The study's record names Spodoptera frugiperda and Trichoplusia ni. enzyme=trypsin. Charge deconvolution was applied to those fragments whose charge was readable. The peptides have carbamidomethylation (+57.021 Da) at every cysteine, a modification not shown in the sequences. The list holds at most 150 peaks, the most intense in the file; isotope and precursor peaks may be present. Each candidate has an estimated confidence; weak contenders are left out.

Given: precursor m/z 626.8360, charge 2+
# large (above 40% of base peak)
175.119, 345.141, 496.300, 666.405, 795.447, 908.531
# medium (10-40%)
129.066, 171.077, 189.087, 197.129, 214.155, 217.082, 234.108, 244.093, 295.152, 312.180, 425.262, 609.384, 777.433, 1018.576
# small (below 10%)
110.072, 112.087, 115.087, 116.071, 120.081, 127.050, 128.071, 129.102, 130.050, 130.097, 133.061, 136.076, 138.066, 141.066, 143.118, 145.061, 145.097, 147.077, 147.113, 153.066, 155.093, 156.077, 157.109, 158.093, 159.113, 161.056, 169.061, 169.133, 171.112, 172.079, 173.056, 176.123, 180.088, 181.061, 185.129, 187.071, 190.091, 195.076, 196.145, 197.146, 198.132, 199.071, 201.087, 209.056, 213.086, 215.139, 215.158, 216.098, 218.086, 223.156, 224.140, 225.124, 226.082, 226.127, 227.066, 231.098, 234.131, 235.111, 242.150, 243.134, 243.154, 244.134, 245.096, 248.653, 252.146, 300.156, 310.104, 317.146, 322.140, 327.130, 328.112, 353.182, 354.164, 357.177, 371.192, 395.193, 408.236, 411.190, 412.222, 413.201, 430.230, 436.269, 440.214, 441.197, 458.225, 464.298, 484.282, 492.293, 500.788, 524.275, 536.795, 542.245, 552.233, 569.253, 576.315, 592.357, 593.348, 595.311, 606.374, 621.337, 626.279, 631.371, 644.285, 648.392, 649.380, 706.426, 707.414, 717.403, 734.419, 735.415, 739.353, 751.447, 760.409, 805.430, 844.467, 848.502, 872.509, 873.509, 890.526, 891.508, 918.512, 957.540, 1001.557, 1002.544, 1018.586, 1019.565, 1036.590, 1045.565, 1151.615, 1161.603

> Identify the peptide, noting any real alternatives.
TDQLEGIALHR (confident)

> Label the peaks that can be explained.
666.405 -> y6; 795.447 -> y7; 908.531 -> y8; 345.141 -> b3; 175.119 -> y1; 496.300 -> y4; 217.082 -> b2; 312.180 -> y2; 244.093 -> internal DQ; 777.433 -> y7-H2O; 1018.576 -> y9-H2O; 189.087 -> a2; 425.262 -> y3; 295.152 -> y2-NH3; 609.384 -> y5; 214.155 -> internal QL-CO; 1019.565 -> y9-NH3; 1036.590 -> y9; 110.072 -> immonium H; 327.130 -> b3-H2O; 458.225 -> b4; 242.150 -> internal QL; 225.124 -> internal LE-H2O; 649.380 -> y6-NH3; 371.192 -> internal QLE; 328.112 -> b3-NH3; 187.071 -> internal EG; 408.236 -> y3-NH3; 199.071 -> b2-H2O; 353.182 -> internal QLE-H2O; 317.146 -> a3; 243.134 -> internal LE; 158.093 -> y1-NH3; 891.508 -> y8-NH3; 300.156 -> internal LEG; 430.230 -> a4; 215.139 -> internal LE-CO; 357.177 -> internal DQL; 216.098 -> internal DQ-CO; 143.118 -> internal GI-CO; 218.086 -> b2 iso1; 440.214 -> b4-H2O; 176.123 -> y1 iso1; 569.253 -> b5-H2O; 441.197 -> b4-NH3; 1151.615 -> y10; 245.096 -> internal DQ iso1; 112.087 -> immonium R-NH3; 171.112 -> internal GI; 157.109 -> y1-H2O; 890.526 -> y8-H2O; 190.091 -> a2 iso1; 215.158 -> internal QL-CO iso1; 592.357 -> y5-NH3; 576.315 -> y10^2; 185.129 -> internal IA; 644.285 -> b6; 243.154 -> internal QL iso1; 169.061 -> internal EG-H2O; 226.127 -> internal LE-H2O iso1

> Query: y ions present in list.
y1, y2, y3, y4, y5, y6, y7, y8, y9 and y10.

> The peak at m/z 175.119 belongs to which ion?
m/z 175.119: y1, the last residue (R), charge 1+.